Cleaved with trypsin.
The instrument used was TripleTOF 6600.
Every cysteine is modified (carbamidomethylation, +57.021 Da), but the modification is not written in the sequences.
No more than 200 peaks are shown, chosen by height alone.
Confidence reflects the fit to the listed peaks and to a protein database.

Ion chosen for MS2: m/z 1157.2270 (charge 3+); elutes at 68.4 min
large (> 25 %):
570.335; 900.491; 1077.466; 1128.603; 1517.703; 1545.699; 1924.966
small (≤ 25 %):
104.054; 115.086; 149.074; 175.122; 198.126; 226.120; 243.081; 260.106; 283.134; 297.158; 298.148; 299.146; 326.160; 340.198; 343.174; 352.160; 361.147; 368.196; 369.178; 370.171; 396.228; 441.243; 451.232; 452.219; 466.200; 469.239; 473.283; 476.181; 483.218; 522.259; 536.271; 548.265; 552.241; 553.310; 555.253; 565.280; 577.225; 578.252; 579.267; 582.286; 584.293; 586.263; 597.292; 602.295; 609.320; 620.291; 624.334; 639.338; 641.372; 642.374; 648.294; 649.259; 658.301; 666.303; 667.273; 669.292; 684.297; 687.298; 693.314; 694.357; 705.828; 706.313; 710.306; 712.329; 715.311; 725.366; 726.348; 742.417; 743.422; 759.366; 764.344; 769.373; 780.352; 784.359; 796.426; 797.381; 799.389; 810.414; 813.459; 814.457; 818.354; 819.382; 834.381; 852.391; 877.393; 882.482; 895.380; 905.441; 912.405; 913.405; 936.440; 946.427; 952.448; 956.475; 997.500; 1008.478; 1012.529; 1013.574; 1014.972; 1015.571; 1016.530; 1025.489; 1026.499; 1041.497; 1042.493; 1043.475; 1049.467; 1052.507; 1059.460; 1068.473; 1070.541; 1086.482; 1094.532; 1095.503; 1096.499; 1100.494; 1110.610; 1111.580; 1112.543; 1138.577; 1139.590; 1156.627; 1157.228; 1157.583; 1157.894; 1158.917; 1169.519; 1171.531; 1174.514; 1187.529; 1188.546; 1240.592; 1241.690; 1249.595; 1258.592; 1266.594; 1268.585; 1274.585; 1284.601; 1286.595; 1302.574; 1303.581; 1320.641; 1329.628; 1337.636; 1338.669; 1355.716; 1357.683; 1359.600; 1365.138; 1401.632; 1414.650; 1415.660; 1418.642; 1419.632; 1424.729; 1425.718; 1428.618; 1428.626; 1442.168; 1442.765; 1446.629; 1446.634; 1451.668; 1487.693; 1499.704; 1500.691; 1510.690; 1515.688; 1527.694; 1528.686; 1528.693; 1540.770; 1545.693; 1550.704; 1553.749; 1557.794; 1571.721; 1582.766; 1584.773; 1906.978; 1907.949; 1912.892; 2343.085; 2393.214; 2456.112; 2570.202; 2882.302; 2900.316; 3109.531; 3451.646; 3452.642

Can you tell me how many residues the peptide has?
33 residues in total.

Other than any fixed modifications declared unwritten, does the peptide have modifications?
No.

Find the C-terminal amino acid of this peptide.
Arginine [R].

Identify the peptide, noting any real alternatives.
  MQTDTTRENPQGSVPQAADSNLDLSATAPGQLR | 99%

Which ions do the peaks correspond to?
175.12 is y(1), 473.28 is y(4), 570.34 is y(5), 641.37 is y(6), 742.42 is y(7), 813.46 is y(8), 900.49 is y(9), 1013.57 is y(10), 1128.60 is y(11), 1241.69 is y(12), 1355.72 is y(13), 1442.77 is y(14), 1557.79 is y(15), 1924.97 is y(19), 1012.53 is y(20)(2+), 2393.21 is y(24), 3109.53 is y(30), 260.11 is b(2), 476.18 is b(4), 577.23 is b(5), 834.38 is b(7), 1077.47 is b(9), 1174.51 is b(10), 1302.57 is b(11), 1359.60 is b(12), 1446.63 is b(13), 1545.70 is b(14), 1912.89 is b(18), 1171.53 is b(22)(2+), 2570.20 is b(24), 2900.32 is b(28), 1527.69 is b(30)(2+), 553.31 is y(5)-NH3, 796.43 is y(8)-NH3, 882.48 is y(9)-H2O, 1110.61 is y(11)-H2O, 1111.58 is y(11)-NH3, 1424.73 is y(14)-H2O, 1540.77 is y(15)-NH3, 1906.98 is y(19)-H2O, 1907.95 is y(19)-NH3, 243.08 is b(2)-NH3, 1059.46 is b(9)-H2O, 1428.62 is b(13)-H2O, 715.31 is b(13)-NH3(2+), 764.34 is b(14)-H2O(2+), 877.39 is b(16)-NH3(2+), 912.41 is b(17)-H2O(2+), 1049.47 is b(20)-NH3(2+), 2882.30 is b(28)-H2O, 1442.17 is b(28)-NH3(2+), 1274.59 is a(11), 1418.64 is a(13), 1517.70 is a(14), 1157.23 is precursor(3+), 226.12 is int(PQ), 297.16 is int(PQA), 368.20 is int(PQAA), 370.17 is int(PQGS), 396.23 is int(VPQA), 469.24 is int(PQGSV), 483.22 is int(PQAAD), 104.05 is Imm-M, 642.37 is y(6) 13C, 743.42 is y(7) 13C, 814.46 is y(8) 13C, 1303.58 is b(11) 13C